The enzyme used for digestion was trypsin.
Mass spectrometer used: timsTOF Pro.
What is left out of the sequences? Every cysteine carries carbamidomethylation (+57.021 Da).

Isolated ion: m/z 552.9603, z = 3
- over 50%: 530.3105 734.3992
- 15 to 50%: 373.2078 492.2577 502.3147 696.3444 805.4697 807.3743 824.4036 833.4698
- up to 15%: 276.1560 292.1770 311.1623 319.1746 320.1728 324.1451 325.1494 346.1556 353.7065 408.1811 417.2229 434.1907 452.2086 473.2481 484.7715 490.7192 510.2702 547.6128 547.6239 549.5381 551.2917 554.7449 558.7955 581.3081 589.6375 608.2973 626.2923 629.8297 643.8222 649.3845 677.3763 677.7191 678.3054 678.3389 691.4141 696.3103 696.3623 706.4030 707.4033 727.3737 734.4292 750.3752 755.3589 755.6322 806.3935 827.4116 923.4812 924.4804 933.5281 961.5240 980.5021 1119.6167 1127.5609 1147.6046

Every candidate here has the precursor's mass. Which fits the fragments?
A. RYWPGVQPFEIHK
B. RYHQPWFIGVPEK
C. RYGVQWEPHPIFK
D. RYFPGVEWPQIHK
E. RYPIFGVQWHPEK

E; RYPIFGVQWHPEK.

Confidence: 0.99
Annotated peaks:
ion	m/z
y_2	276.1560
y_3	373.2078
y_4	510.2702
y_5	696.3444
y_6	824.4036
y_7	923.4812
y_8	980.5021
y_9	1127.5609
b_2	320.1728
b_3	417.2229
b_4	530.3105
b_5	677.3763
b_6	734.3992
b_7	833.4698
b_8	961.5240
b_9	1147.6046
y_4-H2O	492.2577
y_5-H2O	678.3389
y_6-H2O	806.3935
y_6-NH3	807.3743
a_2	292.1770
a_4	502.3147
a_5	649.3845
a_6	706.4030
a_7	805.4697
a_8	933.5281
a_9	1119.6167
int. WH	324.1451